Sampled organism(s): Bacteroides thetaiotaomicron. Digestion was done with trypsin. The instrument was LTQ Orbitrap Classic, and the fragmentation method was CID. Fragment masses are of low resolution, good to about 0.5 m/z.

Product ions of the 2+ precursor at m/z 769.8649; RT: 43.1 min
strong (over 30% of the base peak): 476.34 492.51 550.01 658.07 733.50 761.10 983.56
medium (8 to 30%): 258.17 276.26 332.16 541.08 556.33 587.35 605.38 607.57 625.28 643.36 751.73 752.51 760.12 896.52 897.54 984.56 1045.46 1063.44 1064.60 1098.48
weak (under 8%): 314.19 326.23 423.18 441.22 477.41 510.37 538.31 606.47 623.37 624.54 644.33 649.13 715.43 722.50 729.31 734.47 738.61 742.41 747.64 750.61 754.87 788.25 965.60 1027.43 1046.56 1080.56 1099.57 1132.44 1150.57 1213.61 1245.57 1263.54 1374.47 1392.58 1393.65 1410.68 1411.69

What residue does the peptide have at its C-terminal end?
Lysine, K.

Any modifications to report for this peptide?
Yes, modified as follows: cyclisation to pyroglutamate on the N-terminus.

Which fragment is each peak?
y2 (276.26); y4 (476.34); y5 (605.38); y6 (733.50); y7 (896.52); y8 (983.56); y8(2+) (492.51); y9 (1098.48); y9(2+) (550.01); y10 (1213.61); y10(2+) (607.57); y11(2+) (658.07); b3 (326.23); b4 (441.22); b5 (556.33); b6 (643.36); b9 (1063.44); b10 (1150.57); b11 (1263.54); b12 (1392.58); y2-H2O (258.17); y5-H2O (587.35); y6-H2O (715.43); y8-H2O (965.60); y9-H2O (1080.56); y12-NH3 (1410.68); b4-H2O (423.18); b5-H2O (538.31); b6-H2O (625.28); b9-H2O (1045.46); b10-H2O (1132.44); b11-H2O (1245.57); parent-H2O(2+) (761.10); y4 M+1 (477.41); y5 M+1 (606.47); b6 M+1 (644.33); y6 M+1 (734.47); y7 M+1 (897.54); y8 M+1 (984.56); b9 M+1 (1064.60); y9 M+1 (1099.57); b12 M+1 (1393.65); y12-NH3 M+1 (1411.69)

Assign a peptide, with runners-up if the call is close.
(pyro)-QLTDDSYKESIEK (high, 99%)

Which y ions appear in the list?
y2, y4, y5, y6, y7, y8, y9, y10 and y11.